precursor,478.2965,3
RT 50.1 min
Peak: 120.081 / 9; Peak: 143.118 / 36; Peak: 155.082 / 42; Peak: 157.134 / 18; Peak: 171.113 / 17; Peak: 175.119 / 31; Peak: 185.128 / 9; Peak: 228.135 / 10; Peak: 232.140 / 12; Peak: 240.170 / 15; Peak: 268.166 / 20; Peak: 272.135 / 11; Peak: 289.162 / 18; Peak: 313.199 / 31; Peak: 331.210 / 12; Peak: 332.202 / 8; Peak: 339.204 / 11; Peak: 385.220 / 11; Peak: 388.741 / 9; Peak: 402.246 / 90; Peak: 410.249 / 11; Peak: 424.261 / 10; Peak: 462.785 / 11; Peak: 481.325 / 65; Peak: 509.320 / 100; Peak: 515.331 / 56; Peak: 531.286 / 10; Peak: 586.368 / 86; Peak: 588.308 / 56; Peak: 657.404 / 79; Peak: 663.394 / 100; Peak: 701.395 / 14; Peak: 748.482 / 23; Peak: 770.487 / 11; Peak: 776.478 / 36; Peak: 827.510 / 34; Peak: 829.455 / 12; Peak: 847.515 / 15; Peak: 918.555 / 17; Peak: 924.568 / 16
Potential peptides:
#1 RVGPVPGLAAILNR 99%
Modifications: none | Formula: C64H113N21O16 | Mass error: +0.2 ppm | Matched intensity: 84% | Bond coverage: 11 of 13 | Protein: Magnesium chelatase (FRAAL6214, Q0RCI7) | Position in protein: 407-420 | Residues the ladder does not order: R1-G3
Fragment assignments: 120.08 b2-NH3(2+), 155.08 GP internal, 157.13 LA-CO internal, 175.12 y1, 185.13 LA internal, 268.17 PGL internal, 272.14 y2-NH3, 289.16 y2, 313.20 b3, 332.20 b7(2+), 339.20 PGLA internal, 385.22 y3-NH3, 388.74 b8(2+), 402.25 y3, 410.25 b4, 424.26 b9(2+), 462.79 y9(2+), 481.33 a5, 509.32 b5, 515.33 y4, 586.37 y5, 657.40 y6, 663.39 b7, 748.48 a8, 770.49 y7, 776.48 b8, 827.51 y8, 847.52 b9, 918.56 b10, 924.57 y9
Likely co-fragmented peptide: AVGFVQGAIGEAVGR, charge 3, m/z 477.60; its peaks: 171.11 b2, 228.14 b3, 232.14 y2, 331.21 y3, 531.29 y5, 588.31 y6, 701.40 y7, 829.46 y9

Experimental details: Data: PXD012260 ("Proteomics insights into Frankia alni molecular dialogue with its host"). This one is from Frankia alni ACN14a. Conditions of this sample: strain: ACN14a. Peptides were generated by digestion with trypsin. Which instrument? Q Exactive.